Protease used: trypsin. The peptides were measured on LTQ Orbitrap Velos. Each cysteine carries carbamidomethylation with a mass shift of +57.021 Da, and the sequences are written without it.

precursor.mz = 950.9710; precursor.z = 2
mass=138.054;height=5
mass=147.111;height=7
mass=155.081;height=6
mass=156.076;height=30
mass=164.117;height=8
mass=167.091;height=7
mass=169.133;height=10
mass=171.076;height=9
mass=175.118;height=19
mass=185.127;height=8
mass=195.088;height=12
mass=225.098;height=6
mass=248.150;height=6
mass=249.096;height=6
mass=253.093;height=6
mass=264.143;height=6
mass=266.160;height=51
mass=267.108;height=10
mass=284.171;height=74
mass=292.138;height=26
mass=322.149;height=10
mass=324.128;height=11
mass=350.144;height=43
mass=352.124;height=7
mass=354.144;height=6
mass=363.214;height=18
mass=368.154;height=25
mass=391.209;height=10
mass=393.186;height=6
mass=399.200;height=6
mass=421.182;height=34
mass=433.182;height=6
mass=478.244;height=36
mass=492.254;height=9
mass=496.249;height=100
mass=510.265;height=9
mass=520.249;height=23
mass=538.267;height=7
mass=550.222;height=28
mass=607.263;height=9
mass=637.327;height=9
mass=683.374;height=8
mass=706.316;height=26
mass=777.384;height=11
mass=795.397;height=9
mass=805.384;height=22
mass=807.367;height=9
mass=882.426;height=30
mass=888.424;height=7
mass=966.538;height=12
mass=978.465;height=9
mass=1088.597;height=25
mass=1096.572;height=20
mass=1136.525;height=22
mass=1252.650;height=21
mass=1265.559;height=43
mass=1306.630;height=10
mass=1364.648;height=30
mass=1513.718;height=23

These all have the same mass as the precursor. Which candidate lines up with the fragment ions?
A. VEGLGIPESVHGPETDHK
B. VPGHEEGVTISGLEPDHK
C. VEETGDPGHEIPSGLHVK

B
Match counts for b and y ions: 3 for A, 13 for B and 1 for C.

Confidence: almost certain, 99%
Peaks accounted for: [(147.11, "y1"), (155.08, "internal PG"), (167.09, "internal GH-CO"), (169.13, "a2"), (195.09, "internal GH"), (225.10, "internal DH-CO"), (249.10, "internal HE-H2O"), (253.09, "internal DH"), (266.16, "y2-H2O"), (267.11, "internal HE"), (284.17, "y2"), (292.14, "internal PGH"), (324.13, "internal GHE"), (350.14, "internal PDH"), (363.21, "a4"), (391.21, "b4"), (399.20, "y3"), (421.18, "internal PGHE"), (478.24, "y4-H2O"), (492.25, "a5"), (496.25, "y4"), (510.27, "b10²⁺"), (520.25, "b5"), (550.22, "internal PGHEE"), (706.32, "b7"), (777.38, "y7-H2O"), (795.40, "y7"), (805.38, "b8"), (882.43, "y8"), (888.42, "b9-H2O"), (1096.57, "y10"), (1252.65, "y12"), (1364.65, "y13-NH3")]